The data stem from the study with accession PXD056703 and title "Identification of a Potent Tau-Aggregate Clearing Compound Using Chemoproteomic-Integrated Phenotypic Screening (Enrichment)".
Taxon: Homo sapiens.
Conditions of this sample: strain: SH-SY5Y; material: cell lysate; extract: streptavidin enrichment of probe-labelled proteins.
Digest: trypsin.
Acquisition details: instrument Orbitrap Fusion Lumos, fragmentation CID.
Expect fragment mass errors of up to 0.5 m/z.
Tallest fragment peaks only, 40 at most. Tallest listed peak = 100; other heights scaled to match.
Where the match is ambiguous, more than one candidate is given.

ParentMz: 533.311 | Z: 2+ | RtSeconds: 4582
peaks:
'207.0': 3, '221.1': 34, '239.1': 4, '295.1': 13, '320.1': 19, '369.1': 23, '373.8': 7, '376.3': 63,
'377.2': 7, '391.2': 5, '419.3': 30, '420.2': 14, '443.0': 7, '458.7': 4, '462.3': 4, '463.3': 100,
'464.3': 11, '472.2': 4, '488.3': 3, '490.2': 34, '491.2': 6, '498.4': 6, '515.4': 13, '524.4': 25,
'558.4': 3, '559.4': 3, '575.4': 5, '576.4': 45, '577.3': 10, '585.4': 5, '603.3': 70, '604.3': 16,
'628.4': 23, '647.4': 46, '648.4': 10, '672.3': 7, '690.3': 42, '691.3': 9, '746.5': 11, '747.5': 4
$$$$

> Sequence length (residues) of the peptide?
It contains 8 residues.

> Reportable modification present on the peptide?
Yes, the peptide carries a TMT 6/10/11-plex tag on K8.

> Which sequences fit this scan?
#1 DGFVALSK(+229.16) [very high]

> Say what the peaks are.
320.1: b3
373.8: y5++
376.3: y1
377.2: y1 isotope
391.2: a4
419.3: b4
463.3: y2
464.3: y2 isotope
472.2: b5-H2O
490.2: b5
491.2: b5 isotope
524.4: precursor-H2O++
558.4: y3-H2O
575.4: a6
576.4: y3
577.3: y3 isotope
585.4: b6-H2O
603.3: b6
604.3: b6 isotope
647.4: y4
648.4: y4 isotope
672.3: b7-H2O
690.3: b7
691.3: b7 isotope
746.5: y5
747.5: y5 isotope

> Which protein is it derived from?
ATP-dependent RNA helicase DDX1 (DDX1, Q92499), residues 253 to 260.